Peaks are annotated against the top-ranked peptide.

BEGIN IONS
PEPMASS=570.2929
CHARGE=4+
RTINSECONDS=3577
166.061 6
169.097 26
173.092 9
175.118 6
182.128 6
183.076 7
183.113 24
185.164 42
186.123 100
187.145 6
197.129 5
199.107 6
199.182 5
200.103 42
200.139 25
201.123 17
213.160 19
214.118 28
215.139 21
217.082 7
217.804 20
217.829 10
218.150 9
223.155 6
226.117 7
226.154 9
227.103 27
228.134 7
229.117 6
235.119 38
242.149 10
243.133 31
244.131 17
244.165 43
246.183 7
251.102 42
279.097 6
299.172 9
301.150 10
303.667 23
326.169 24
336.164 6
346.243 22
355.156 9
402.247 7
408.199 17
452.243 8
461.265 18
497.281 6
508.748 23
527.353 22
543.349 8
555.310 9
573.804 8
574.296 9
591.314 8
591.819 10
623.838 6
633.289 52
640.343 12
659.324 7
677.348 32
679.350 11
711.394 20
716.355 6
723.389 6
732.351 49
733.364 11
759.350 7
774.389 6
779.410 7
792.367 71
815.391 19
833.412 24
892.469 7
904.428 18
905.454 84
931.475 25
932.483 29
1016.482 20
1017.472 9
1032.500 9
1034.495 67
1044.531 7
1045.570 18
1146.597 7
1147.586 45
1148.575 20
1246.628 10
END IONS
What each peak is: y2 +AK 218.150 | y3 +K 346.243 | y4 +D 461.265 | y6 +SE 677.348 | y7 +D 792.367 | y8 +L 905.454 | y9 +Q[Deamidated] 1034.495 | y10 +I 1147.586 | y10(2+) 574.296 | y11 +V 1246.628 | y11(2+) 623.838 | y13(2+) +AQ 723.389 | b2 +DY 279.097 | b5 +KPE 633.289 | b6 +V 732.351 | b7 +T 833.412 | b8 +A 904.428 | b9 +Q 1032.500 | y2-H2O 200.139 | y2-NH3 201.123 | y6-H2O 659.324 | y9-H2O 1016.482 | y9-NH3 1017.472 | y9-H2O(2+) 508.748 | y12-NH3(2+) 679.350 | b7-H2O 815.391 | b7-H2O(2+) 408.199 | a2 251.102 | internal-TA 173.092 | internal-VI-CO 185.164 | internal-PE-CO 199.107 | internal-AQ 200.103 | internal-VI 213.160 | internal-IQ[Deamidated]-CO 215.139 | internal-SE 217.082 | internal-KP 226.154 | internal-PE 227.103 | internal-QV 228.134 | internal-EV 229.117 | internal-IQ[Deamidated] 243.133 | internal-DK 244.131 | internal-AQV 299.172 | internal-TAQ 301.150 | internal-PEV 326.169
Rank 1: DYKPEVTAQVIQ[Deamidated]LDSEDKAK
Match confidence: 98%
Modifications: deamidation on Q12; Precursor mass error: +2.1 ppm; Share of listed intensity explained: 60%; Protein match: Foldase protein PrsA (prsA, Q8CVC6); Protein positions: 142-161; Species: Streptococcus mutans; Measured neutral mass: 2277.142 Da; Order taken from the database: D1-Y2, K3-E5, S15-E16, A19-K20

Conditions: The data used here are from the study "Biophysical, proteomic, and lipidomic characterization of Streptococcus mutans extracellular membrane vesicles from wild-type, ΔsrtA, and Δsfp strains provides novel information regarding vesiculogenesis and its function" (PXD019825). The biological material was derived from Streptococcus mutans serotype C. The sample: material: cytoplasmic membrane; medium: Terleckyj defined medium; genotype: wild type. Enzymatic digestion was performed using trypsin. Which instrument? Q Exactive HF.